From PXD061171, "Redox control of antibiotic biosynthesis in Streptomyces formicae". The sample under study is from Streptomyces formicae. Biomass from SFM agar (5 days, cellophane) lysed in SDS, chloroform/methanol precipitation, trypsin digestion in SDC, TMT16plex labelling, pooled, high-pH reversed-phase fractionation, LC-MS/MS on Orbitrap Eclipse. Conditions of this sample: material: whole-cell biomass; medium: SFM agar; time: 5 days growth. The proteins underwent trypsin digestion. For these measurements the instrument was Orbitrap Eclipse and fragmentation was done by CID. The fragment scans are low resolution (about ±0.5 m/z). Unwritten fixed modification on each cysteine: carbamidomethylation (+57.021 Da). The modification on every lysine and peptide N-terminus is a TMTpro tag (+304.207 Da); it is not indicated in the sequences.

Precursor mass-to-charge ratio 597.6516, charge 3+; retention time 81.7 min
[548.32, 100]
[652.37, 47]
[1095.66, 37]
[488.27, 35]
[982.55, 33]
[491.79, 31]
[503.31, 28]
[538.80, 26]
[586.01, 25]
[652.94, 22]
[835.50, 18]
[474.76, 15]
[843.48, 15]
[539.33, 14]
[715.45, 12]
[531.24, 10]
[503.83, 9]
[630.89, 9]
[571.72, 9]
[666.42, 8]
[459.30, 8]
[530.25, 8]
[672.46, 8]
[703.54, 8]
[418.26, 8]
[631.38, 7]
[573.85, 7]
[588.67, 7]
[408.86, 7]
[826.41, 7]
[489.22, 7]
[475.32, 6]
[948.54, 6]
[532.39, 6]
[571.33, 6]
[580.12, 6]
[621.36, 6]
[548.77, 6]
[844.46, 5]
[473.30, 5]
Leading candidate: GFYYLGANLPSER (fairly high, 90%)
PTMs: only the fixed ones
Calculated monoisotopic mass: 1789.9324 Da
Mass error: +0.3 ppm
Backbone bonds with an ion: 6 of 12
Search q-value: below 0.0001
Protein's organism: Streptomyces formicae
Marked peaks: {"488.27": "y4", "843.48": "y8", "672.46": "b3", "835.50": "b4", "948.54": "b5", "503.31": "b6 2+", "538.80": "b7 2+", "652.37": "b9 2+", "715.45": "y6 or y12 2+", "489.22": "y4 13C", "844.46": "y8 13C"}